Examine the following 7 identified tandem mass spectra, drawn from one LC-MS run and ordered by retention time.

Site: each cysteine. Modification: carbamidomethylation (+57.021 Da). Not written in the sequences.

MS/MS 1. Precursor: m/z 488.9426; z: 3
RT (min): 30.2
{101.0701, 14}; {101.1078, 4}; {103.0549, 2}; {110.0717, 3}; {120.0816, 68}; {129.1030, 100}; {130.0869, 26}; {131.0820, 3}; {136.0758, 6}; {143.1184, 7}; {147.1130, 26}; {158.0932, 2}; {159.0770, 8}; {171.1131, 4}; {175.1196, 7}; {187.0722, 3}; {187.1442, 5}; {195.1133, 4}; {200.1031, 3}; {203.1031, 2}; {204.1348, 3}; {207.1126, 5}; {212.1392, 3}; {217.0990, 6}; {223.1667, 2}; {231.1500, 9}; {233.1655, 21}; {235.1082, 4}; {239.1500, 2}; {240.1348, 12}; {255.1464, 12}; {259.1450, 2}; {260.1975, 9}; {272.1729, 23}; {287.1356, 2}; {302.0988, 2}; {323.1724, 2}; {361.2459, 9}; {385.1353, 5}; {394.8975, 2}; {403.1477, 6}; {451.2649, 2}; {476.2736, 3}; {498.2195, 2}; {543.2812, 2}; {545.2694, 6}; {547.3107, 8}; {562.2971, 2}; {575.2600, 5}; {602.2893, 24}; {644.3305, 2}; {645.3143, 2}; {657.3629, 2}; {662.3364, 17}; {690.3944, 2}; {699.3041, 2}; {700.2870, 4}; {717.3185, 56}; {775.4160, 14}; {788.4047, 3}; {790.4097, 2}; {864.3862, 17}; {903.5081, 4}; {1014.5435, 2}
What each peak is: 129.1030 -> y1-H2O; 120.0816 -> imm F; 147.1130 -> y1; 130.0869 -> y1-NH3; 662.3364 -> y6; 101.0701 -> imm Q; 775.4160 -> y7; 260.1975 -> y2; 361.2459 -> y3; 547.3107 -> y5; 545.2694 -> b5-NH3; 403.1477 -> internal-DADT; 903.5081 -> y8; 101.1078 -> a1; 476.2736 -> y4; 1014.5435 -> y9-NH3; 690.3944 -> b6; 302.0988 -> internal-DAD; 562.2971 -> b5; 259.1450 -> b2-NH3; 287.1356 -> internal-SAQ; 645.3143 -> y6-NH3; 644.3305 -> y6-H2O
Peptide: KFSAQKIDADTLK (confident)
Calculated monoisotopic mass: 1463.7984 Da; Precursor mass error: +5.2 ppm; Source protein: Nitroreductase family protein (FUT82_07245, A0A0B7GP72); Residues: 16-28

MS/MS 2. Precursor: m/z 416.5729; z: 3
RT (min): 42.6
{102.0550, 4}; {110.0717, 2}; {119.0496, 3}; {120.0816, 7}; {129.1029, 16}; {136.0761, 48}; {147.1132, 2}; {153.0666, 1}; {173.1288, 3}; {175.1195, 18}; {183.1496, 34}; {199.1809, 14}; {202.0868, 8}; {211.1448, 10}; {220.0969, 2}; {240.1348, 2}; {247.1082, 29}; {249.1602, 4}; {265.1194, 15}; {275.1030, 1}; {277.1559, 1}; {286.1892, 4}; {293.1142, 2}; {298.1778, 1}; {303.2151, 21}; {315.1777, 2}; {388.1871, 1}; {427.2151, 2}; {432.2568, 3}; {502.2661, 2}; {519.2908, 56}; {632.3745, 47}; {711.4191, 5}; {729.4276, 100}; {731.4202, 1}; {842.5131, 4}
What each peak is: 729.4276 -> b6; 136.0761 -> imm Y; 632.3745 -> y5; 183.1496 -> internal-LP-CO; 303.2151 -> y2; 175.1195 -> y1; 265.1194 -> a2; 211.1448 -> internal-LP; 102.0550 -> a1; 249.1602 -> internal-YL-CO; 842.5131 -> y7; 286.1892 -> y2-NH3; 432.2568 -> y3; 293.1142 -> b2; 502.2661 -> y4-NH3; 277.1559 -> internal-YL; 298.1778 -> internal-PLS; 388.1871 -> b3-H2O; 275.1030 -> b2-H2O
Peptide: EYLLPLSEKR (confident)
Calculated monoisotopic mass: 1246.6921 Da; Precursor mass error: +3.8 ppm

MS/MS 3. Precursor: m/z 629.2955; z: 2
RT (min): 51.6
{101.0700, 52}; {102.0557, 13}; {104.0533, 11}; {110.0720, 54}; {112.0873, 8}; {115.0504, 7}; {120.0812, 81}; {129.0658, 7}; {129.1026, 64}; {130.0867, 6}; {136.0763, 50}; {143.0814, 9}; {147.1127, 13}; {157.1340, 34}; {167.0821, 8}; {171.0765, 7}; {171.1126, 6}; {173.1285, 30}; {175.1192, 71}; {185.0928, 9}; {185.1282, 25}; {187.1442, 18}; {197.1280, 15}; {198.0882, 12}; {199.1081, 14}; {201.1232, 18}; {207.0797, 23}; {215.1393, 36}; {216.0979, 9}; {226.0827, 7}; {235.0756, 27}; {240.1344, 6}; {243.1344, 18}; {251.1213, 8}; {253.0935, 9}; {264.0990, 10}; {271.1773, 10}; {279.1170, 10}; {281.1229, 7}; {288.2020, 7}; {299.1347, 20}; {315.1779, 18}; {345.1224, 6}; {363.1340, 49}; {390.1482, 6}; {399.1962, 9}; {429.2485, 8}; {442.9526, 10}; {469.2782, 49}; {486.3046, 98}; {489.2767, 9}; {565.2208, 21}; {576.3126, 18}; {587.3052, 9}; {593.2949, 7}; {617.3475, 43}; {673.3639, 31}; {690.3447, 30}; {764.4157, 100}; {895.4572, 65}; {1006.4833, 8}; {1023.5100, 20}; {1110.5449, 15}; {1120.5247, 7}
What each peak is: 764.4157 -> y6; 486.3046 -> y4; 120.0812 -> imm F; 175.1192 -> y1; 895.4572 -> y7; 101.0700 -> imm Q; 363.1340 -> b3; 469.2782 -> y4-NH3; 617.3475 -> y5; 215.1393 -> internal-TL; 235.0756 -> b2; 207.0797 -> a2; 1023.5100 -> y8; 299.1347 -> b3-CH4SO; 187.1442 -> internal-TL-CO; 1110.5449 -> y9; 197.1280 -> internal-TL-H2O; 199.1081 -> internal-PT; 198.0882 -> internal-SQ-H2O; 104.0533 -> imm M; 279.1170 -> internal-MF; 271.1773 -> y2-NH3; 216.0979 -> internal-SQ; 1006.4833 -> y8-NH3; 112.0873 -> imm R-NH3; 251.1213 -> internal-MF-CO; 288.2020 -> y2; 171.0765 -> b2-CH4SO; 171.1126 -> internal-PT-CO; 345.1224 -> b3-H2O
Peptide: M[+15.9949]SQMFMPTLR (confident)
Calculated monoisotopic mass: 1256.5716 Da; Precursor mass error: +3.9 ppm; Source protein: Proline--tRNA ligase (proS, A0A0B7H3D2); Residues: 3-12

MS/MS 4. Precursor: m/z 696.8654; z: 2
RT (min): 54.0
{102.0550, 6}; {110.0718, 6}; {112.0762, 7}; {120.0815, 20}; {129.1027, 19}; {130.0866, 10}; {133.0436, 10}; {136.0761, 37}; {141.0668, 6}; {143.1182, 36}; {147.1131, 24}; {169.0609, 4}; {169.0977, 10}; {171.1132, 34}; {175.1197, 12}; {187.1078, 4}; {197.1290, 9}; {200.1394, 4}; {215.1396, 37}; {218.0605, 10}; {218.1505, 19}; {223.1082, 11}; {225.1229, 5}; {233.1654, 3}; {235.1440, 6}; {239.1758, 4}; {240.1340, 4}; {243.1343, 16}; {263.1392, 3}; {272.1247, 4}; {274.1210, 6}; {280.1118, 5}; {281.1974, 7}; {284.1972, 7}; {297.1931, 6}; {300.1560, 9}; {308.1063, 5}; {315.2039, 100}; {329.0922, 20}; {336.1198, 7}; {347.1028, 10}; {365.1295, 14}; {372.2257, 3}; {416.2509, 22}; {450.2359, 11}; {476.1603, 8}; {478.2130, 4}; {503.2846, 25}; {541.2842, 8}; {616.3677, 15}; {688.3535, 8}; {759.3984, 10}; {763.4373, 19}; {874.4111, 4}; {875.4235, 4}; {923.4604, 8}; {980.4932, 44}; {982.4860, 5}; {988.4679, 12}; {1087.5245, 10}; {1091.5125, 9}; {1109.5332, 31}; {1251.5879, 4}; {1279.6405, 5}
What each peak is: 315.2039 -> y3; 980.4932 -> y9; 215.1396 -> internal-IE-CO; 143.1182 -> a2; 171.1132 -> b2; 1109.5332 -> y10; 503.2846 -> y5; 147.1131 -> y1; 416.2509 -> y4; 329.0922 -> internal-EGC-H2O; 120.0815 -> imm F; 763.4373 -> y7; 218.1505 -> y2; 129.1027 -> y1-H2O; 243.1343 -> internal-IE; 616.3677 -> y6; 365.1295 -> internal-GCF; 130.0866 -> y1-NH3; 218.0605 -> internal-GC; 169.0977 -> internal-PA; 133.0436 -> imm C(cam); 347.1028 -> internal-EGC; 1091.5125 -> y10-H2O; 300.1560 -> internal-GIE; 923.4604 -> y8; 688.3535 -> p-NH3++; 284.1972 -> b3; 297.1931 -> y3-H2O; 102.0550 -> imm E; 225.1229 -> internal-IE-H2O; 1279.6405 -> y12; 308.1063 -> internal-CF; 280.1118 -> internal-CF-CO; 200.1394 -> y2-H2O; 478.2130 -> internal-GCFL
Peptide: LGIEGCFLSTPAK (confident)
Calculated monoisotopic mass: 1391.7119 Da; Precursor mass error: +3.1 ppm; Source protein: Alanine--tRNA ligase (alaS, A0A0B7GYM9); Residues: 325-337

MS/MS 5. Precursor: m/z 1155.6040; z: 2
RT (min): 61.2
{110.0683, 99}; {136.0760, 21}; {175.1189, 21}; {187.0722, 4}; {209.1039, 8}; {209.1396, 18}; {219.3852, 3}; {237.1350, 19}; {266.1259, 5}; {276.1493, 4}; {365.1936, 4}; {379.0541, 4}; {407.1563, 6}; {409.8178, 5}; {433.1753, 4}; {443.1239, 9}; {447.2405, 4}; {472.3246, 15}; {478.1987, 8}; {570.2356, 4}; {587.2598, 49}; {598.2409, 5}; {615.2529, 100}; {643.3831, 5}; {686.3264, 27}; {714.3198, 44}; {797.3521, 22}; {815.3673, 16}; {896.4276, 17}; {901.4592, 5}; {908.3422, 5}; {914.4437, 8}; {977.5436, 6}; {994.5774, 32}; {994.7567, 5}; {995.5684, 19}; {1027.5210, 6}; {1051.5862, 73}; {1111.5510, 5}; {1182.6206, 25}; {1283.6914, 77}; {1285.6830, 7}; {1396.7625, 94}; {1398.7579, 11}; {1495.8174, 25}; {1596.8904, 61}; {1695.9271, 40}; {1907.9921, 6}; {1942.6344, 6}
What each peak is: 615.2529 -> b6; 1396.7625 -> y13; 1283.6914 -> y12; 1051.5862 -> y10; 1596.8904 -> y15; 587.2598 -> a6; 714.3198 -> b7; 1695.9271 -> y16; 994.5774 -> y9; 686.3264 -> a7; 1182.6206 -> y11; 1495.8174 -> y14; 797.3521 -> b8-H2O; 136.0760 -> imm Y; 175.1189 -> y1; 237.1350 -> internal-HV; 209.1396 -> internal-HV-CO; 896.4276 -> b9-H2O; 815.3673 -> b8; 472.3246 -> y4; 209.1039 -> internal-AH; 914.4437 -> b9; 478.1987 -> b5; 407.1563 -> b4; 1027.5210 -> b10; 977.5436 -> y9-NH3; 266.1259 -> internal-GAH; 365.1936 -> internal-GAHV; 187.0722 -> b2
Peptide: DAYGAHVTVITMGPPQAEAILR (confident)
Calculated monoisotopic mass: 2309.1838 Da; Precursor mass error: +4.2 ppm; Source protein: Electron transfer flavoprotein subunit beta (etfB, A0A0B7GYW9); Residues: 50-71

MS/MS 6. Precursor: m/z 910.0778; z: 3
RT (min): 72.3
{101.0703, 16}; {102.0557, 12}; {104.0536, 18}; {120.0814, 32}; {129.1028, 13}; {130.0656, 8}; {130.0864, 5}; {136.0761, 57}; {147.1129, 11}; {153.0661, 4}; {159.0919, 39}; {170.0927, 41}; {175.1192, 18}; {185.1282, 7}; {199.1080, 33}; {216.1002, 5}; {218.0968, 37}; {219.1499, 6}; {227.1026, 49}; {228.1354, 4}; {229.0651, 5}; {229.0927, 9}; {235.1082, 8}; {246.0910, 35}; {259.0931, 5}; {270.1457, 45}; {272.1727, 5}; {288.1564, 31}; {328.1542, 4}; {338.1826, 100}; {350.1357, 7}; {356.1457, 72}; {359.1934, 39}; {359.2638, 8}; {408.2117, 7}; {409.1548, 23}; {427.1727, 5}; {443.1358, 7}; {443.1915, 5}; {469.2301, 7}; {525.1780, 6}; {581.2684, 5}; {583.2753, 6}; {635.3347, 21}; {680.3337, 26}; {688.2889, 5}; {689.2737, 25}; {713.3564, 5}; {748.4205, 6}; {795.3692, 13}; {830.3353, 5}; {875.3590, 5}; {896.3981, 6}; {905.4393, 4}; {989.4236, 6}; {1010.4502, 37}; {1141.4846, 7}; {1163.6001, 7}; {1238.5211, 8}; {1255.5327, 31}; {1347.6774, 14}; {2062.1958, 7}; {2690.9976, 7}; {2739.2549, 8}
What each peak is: 338.1826 -> y2; 356.1457 -> internal-PEE; 136.0761 -> imm Y; 227.1026 -> internal-PE; 159.0919 -> imm W; 218.0968 -> internal-MN-CO; 1010.4502 -> y8; 246.0910 -> internal-MN; 199.1080 -> internal-PE-CO; 120.0814 -> imm F; 1255.5327 -> y10; 680.3337 -> y5; 689.2737 -> b6-NH3; 175.1192 -> y1; 104.0536 -> imm M; 101.0703 -> a1; 795.3692 -> y6; 102.0557 -> imm E; 229.0927 -> internal-NN; 1238.5211 -> y10-NH3; 1141.4846 -> y9; 469.2301 -> internal-IPEE; 896.3981 -> y7; 875.3590 -> b7-NH3; 427.1727 -> b4-H2O; 581.2684 -> y4; 259.0931 -> internal-EE; 688.2889 -> b6-H2O; 228.1354 -> internal-IN
Peptide: QAMNNFWIPEEINMNTDVQDYR (fairly confident)
Calculated monoisotopic mass: 2727.2057 Da; Precursor mass error: +2.1 ppm
Probably mixed in: SSLAIGQWEVILNSSSK/2 at m/z 909.99, with 147.1129 -> y1; 288.1564 -> b3; 359.1934 -> b4; 635.3347 -> y6; 748.4205 -> y7; 1347.6774 -> y12

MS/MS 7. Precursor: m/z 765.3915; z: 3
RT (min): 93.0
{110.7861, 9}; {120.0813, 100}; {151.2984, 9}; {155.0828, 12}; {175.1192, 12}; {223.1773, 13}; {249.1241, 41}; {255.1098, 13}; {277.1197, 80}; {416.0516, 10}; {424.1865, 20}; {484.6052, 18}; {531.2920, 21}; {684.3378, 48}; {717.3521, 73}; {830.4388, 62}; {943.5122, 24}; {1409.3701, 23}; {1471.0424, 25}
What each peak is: 120.0813 -> imm F; 277.1197 -> b2; 717.3521 -> y6; 830.4388 -> y7; 249.1241 -> a2; 943.5122 -> y8; 531.2920 -> y4; 424.1865 -> b3; 175.1192 -> y1; 155.0828 -> internal-PG
Peptide: FEFMPGPVFADILLADELNR (fairly confident)
Calculated monoisotopic mass: 2293.1453 Da; Precursor mass error: +3.2 ppm; Source protein: AAA family ATPase (FUT82_07775, A0A0B7GPG1); Residues: 95-114

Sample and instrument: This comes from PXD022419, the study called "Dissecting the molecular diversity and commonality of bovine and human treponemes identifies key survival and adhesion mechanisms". Sample conditions: material: cell pellet. Proteins were proteolysed with trypsin. Spectrometer: Q Exactive.